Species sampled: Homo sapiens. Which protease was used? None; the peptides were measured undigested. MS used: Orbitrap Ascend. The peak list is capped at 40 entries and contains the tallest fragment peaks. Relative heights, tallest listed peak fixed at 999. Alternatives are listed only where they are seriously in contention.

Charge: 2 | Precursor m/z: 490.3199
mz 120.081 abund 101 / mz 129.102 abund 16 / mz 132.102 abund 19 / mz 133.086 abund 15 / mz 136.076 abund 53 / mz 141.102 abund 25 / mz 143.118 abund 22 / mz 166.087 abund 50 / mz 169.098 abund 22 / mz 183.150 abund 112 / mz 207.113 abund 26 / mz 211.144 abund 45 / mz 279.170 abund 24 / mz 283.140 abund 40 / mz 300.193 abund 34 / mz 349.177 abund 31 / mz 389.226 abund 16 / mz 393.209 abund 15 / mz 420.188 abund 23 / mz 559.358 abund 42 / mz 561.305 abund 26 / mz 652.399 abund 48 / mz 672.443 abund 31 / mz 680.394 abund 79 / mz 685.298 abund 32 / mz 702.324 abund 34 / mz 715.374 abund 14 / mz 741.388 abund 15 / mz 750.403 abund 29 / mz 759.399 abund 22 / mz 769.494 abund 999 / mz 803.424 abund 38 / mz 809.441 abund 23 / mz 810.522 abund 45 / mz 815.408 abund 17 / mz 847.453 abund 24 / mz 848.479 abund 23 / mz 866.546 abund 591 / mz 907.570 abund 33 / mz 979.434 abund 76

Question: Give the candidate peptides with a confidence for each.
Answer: LPPIARVTL
Reliability: 99%
Next best: none

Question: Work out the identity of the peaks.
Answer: y(1)+ = 132.102, a(2)+ = 183.150, b(2)+ = 211.144, y(5)+ = 559.358, y(6)+ = 672.443, y(7)+ = 769.494, y(8)+ = 866.546

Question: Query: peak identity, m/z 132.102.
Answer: Ion y(1)+ is the peak at m/z 132.102: the last residue (L), charge 1+.

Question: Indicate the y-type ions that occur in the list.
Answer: y1, y5, y6, y7 and y8.

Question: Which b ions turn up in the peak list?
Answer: b2.

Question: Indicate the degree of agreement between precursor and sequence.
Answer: +2.7 ppm, based on a calculated m/z of 490.3186.